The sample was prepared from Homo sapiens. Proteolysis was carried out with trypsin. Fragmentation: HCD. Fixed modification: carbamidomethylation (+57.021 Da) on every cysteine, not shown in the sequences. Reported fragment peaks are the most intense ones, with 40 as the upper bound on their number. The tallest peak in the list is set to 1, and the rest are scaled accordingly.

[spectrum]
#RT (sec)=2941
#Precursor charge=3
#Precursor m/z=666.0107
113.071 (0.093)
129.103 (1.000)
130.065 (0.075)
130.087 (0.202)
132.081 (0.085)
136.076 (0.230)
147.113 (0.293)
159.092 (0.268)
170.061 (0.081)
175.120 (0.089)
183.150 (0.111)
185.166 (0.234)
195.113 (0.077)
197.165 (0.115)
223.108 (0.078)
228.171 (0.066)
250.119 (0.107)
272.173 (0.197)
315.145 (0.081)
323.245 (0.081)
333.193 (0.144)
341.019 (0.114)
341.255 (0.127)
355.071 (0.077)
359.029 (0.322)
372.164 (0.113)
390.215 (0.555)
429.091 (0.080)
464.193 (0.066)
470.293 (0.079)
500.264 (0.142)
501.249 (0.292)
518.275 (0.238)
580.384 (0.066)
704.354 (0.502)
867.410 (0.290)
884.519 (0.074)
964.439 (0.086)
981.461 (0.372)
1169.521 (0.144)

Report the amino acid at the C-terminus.
It is lysine (K).

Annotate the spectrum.
  129.10 y1-H2O
  130.09 y1-NH3
  136.08 imm(Y)
  147.11 y1
  159.09 imm(W)
  228.17 internal-VK
  315.15 internal-WQ
  323.25 b3-H2O
  333.19 y2
  341.26 b3
  390.22 y3
  464.19 internal-NYW
  500.26 y4-H2O
  501.25 y4-NH3
  518.28 y4
  580.38 b5-H2O
  704.35 y5
  867.41 y6
  884.52 b8
  964.44 y7-NH3
  981.46 y7
  1169.52 y9

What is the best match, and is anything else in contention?
KIVKETQGMNYWQGWK
Reliability: very high, 99%
Other possibilities: none in contention

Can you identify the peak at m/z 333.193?
The peak at m/z 333.193 comes from y2, that is, the last 2 residues (WK), charge 1+.

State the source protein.
Lysozyme-like protein 1 (LYZL1, Q6UWQ5), residues 115 to 130 (not unique: other genes encoding it, 1).

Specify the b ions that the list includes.
b3 and b8.

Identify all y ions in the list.
y1, y2, y3, y4, y5, y6, y7 and y9.